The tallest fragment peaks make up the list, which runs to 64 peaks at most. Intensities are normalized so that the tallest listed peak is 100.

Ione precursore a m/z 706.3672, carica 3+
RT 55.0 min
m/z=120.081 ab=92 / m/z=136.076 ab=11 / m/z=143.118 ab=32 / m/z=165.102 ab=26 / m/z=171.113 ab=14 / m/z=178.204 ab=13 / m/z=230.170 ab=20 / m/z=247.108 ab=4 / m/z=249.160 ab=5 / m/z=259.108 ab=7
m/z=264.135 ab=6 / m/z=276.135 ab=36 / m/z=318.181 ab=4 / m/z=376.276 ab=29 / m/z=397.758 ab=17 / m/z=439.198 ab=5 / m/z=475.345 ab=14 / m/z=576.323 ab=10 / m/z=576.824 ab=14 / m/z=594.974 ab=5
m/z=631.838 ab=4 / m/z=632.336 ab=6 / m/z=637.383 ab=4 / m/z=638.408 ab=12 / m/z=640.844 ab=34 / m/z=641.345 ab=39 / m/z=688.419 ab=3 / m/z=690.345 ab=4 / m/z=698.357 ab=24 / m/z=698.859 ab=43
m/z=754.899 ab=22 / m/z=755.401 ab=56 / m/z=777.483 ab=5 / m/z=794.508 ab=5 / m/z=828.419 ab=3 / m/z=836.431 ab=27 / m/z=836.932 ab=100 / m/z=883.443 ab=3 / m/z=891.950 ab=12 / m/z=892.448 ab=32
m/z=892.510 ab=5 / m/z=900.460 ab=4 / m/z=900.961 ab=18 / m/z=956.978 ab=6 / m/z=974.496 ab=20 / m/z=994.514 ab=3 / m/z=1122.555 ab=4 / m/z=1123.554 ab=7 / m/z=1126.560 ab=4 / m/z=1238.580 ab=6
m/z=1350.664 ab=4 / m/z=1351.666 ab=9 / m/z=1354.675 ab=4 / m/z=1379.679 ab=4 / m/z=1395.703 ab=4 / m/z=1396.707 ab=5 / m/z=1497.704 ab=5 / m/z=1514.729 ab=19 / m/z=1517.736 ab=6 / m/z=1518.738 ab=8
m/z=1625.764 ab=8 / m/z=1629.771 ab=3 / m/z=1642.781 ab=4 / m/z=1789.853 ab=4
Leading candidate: AVFQYIDENQDRYVK(tmt)
How sure: confident
Runners-up: none close
Mods: a TMT 6/10/11-plex tag on K15
Formula: C93[13C]4H146N23[15N]O29
Theoretical neutral mass: 2116.0792 Da
Explained intensity: 52%
Bonds covered: 11 of 14
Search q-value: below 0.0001
From protein: Cytosolic non-specific dipeptidase (Cndp2, Q9D1A2)
Position in protein: 6-20
Precursor neutral mass: 2116.080 Da
Fragment annotation: {"120.081": "Imm-F", "641.345": "y8^2 M+1", "276.135": "internal FQ", "640.844": "y8^2", "143.118": "a2", "376.276": "y1", "836.431": "y11^2", "698.357": "y9^2", "754.899": "y10^2", "230.170": "cleaved tag", "397.758": "y4^2", "171.113": "b2", "576.824": "y7^2 M+1", "475.345": "y2", "638.408": "y3", "891.950": "y12-NH3^2", "136.076": "Imm-Y", "576.323": "y7^2", "632.336": "y8-NH3^2", "1396.707": "y9 M+1", "892.510": "y5-NH3", "439.198": "internal FQY", "794.508": "y4", "777.483": "y4-NH3", "318.181": "b3", "631.838": "y8-H2O^2", "900.460": "y12^2", "1395.703": "y9"}

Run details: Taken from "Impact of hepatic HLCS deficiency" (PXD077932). The sample was sourced from Mus musculus. The sample: run type: fraction series; material: liver; genotype: Hlcs floxed; time: 24 h fasted; tmt mix: eGFP-injected control and iCre-injected Hlcs liver knockout; fraction: 16. The proteins had been digested by trypsin. Measured on Orbitrap Fusion Lumos (HCD).